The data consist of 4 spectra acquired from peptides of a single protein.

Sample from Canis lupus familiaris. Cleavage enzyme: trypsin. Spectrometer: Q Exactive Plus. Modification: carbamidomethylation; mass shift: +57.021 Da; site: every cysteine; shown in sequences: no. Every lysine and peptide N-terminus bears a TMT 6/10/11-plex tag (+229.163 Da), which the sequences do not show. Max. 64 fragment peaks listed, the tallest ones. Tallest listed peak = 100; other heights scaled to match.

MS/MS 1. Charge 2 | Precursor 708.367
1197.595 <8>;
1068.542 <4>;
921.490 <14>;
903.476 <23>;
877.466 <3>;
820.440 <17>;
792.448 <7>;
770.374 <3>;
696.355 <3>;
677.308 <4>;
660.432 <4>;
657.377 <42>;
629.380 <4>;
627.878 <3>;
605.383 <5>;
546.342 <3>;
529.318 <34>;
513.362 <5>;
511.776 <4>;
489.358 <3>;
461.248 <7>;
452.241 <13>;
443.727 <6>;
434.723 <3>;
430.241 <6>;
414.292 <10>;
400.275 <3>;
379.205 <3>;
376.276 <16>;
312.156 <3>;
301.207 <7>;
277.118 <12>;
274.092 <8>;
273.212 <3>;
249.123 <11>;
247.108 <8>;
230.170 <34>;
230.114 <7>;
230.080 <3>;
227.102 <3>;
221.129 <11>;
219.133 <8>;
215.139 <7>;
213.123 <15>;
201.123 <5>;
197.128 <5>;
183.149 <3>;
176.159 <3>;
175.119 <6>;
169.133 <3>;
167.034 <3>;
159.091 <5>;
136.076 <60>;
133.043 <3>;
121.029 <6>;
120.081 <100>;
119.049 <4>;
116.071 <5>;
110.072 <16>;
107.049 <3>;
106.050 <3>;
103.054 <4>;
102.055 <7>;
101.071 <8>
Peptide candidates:
1) AIDQYTFELS (secure)
Assignments: immonium Q 101.071 | immonium E 102.055 | y1 106.050 | immonium F 120.081 | immonium Y 136.076 | y2-18 201.123 | y2 219.133 | internal TF-28 221.129 | cleaved tag 230.170 | internal TF 249.123 | a1 273.212 | internal FE 277.118 | b1 301.207 | b2 414.292 | b3 529.318 | a4 629.380 | b4 657.377 | a5 792.448 | b5 820.440 | b6-18 903.476 | b6 921.490 | b8 1197.595

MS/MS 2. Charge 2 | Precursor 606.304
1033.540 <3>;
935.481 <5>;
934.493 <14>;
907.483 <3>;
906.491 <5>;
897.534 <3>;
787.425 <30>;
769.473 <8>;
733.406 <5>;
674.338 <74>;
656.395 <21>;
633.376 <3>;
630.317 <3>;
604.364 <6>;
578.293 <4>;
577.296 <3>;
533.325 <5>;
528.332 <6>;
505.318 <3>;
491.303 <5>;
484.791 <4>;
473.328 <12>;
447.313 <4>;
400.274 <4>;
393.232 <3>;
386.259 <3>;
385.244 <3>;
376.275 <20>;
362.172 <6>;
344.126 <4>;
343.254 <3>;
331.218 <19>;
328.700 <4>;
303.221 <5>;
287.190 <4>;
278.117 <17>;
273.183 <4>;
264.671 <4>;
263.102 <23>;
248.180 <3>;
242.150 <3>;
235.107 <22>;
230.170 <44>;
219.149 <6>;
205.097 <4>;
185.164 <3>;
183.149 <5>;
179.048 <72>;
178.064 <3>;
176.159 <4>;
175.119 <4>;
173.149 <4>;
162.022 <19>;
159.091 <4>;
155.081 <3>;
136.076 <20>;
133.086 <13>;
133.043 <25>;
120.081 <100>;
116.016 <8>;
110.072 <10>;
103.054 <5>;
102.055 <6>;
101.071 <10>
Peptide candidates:
1) TPMDIFVC (probable)
Assignments: immonium F 120.081 | immonium C(cam) 133.043 | y1 179.048 | cleaved tag 230.170 | y2 278.117 | a1 303.221 | b1 331.218 | internal PMD 344.126 | a2 400.274 | b4 674.338 | b5 787.425 | a6 906.491 | b6 934.493

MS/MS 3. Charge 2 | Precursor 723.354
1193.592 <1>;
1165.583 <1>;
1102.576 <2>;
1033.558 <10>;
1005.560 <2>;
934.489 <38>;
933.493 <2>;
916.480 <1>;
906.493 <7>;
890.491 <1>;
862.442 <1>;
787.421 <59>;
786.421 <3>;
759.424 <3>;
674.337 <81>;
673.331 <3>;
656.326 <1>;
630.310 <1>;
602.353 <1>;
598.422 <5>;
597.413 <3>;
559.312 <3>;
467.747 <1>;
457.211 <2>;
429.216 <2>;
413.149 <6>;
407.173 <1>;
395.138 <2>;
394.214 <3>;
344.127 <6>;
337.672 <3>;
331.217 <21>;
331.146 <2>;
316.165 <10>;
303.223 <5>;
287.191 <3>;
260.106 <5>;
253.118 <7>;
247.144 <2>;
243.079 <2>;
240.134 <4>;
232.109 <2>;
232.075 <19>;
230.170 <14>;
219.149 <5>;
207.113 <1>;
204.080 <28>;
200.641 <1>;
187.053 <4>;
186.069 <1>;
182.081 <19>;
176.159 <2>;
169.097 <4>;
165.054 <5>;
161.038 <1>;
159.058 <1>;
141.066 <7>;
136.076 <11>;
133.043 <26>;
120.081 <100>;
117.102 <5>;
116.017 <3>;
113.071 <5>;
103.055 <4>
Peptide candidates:
1) TPMDIFVCAY (secure)
Assignments: immonium F 120.081 | immonium C(cam) 133.043 | immonium Y 136.076 | y1 182.081 | internal CA-28 204.080 | internal FV-28 219.149 | cleaved tag 230.170 | internal CA 232.075 | internal VC-28 232.109 | internal FV 247.144 | y2 253.118 | internal VC 260.106 | a1 303.223 | b1 331.217 | internal PMD 344.127 | y3-18 395.138 | internal FVC 407.173 | y3 413.149 | internal PMDI 457.211 | b3 559.312 | b4-18 656.326 | b4 674.337 | a5 759.424 | b5 787.421 | a6 906.493 | b6-18 916.480 | b6 934.489 | a7 1005.560 | b7 1033.558 | b8 1193.592

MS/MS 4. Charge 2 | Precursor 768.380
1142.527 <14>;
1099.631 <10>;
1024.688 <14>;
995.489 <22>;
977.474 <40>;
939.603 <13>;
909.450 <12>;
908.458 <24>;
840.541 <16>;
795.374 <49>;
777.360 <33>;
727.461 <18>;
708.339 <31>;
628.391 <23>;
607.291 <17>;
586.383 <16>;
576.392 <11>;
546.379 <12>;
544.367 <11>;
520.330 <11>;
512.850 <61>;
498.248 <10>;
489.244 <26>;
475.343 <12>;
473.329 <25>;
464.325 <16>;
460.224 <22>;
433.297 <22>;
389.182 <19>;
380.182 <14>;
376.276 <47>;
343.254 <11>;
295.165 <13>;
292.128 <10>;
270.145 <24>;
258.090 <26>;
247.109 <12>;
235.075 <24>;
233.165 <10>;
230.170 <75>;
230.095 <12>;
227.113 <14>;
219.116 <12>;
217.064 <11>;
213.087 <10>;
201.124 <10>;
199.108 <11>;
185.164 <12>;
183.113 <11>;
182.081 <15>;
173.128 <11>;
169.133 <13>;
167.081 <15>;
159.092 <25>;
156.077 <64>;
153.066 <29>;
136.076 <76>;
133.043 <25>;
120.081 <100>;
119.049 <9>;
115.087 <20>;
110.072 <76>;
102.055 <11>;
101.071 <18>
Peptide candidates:
1) DDFTSLSM(+15.99)VLY (secure)
Assignments: immonium F 120.081 | immonium Y 136.076 | y1 182.081 | cleaved tag 230.170 | y2 295.165 | b2 460.224 | b3 607.291 | b4 708.339 | b5-18 777.360 | b5 795.374 | b6 908.458 | b7-18 977.474 | b7 995.489 | b8 1142.527

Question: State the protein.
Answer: Vitamin D-binding protein (GC, A0A8P0TJY2).

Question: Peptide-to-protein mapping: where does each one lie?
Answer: DDFTSLSMVLY (55-65), TPMDIFVC (321-328), TPMDIFVCAY (321-330), AIDQYTFELS (359-368).

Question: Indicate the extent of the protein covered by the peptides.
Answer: 31 of 491 residues (6%).